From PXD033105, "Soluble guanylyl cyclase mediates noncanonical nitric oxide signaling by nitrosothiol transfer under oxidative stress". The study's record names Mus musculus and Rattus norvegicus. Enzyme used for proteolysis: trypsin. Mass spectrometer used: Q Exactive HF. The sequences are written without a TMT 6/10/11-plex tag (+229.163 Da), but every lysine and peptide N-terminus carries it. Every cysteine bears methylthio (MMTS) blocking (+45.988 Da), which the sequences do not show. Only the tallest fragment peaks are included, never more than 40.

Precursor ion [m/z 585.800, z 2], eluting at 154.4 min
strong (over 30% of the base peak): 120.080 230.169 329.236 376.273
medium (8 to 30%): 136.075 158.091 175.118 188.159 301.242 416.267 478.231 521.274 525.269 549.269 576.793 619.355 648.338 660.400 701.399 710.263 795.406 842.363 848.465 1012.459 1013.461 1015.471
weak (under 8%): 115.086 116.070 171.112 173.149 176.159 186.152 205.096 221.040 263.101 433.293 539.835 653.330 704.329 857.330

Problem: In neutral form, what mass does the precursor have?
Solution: Taking the proton mass 1.00728 off the m/z and then multiplying by 2 gives 1169.585 Da.

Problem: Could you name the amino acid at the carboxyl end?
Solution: R (arginine).

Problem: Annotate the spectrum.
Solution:
y(1) +R 175.118
y(8) 842.363
b(1) +V 329.236
b(2) +C 478.231
b(3) +A 549.269
b(4) +V 648.338
b(5) +F 795.406
y(1)-NH3 158.091
a(1) 301.242
a(3) 521.274
prec-H2O(2+) 576.793
int(AV) 171.112
int(FG) 205.096
int(CA) 221.040
imm(F) 120.080
whole tag 230.169

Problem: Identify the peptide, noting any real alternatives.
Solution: VCAVFGGSR - secure

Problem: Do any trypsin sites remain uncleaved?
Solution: No, none.

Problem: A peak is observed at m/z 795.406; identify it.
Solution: m/z 795.406 is labelled b(5), which refers to the first 5 residues (VCAVF), charge 1+.

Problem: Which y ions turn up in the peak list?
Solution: y1 and y8.

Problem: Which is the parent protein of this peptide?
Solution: 3-oxoacyl-[acyl-carrier-protein] reductase (Cbr4, Q91VT4, Mus musculus), residues 4 to 12; number of other genes with the same peptide: 1.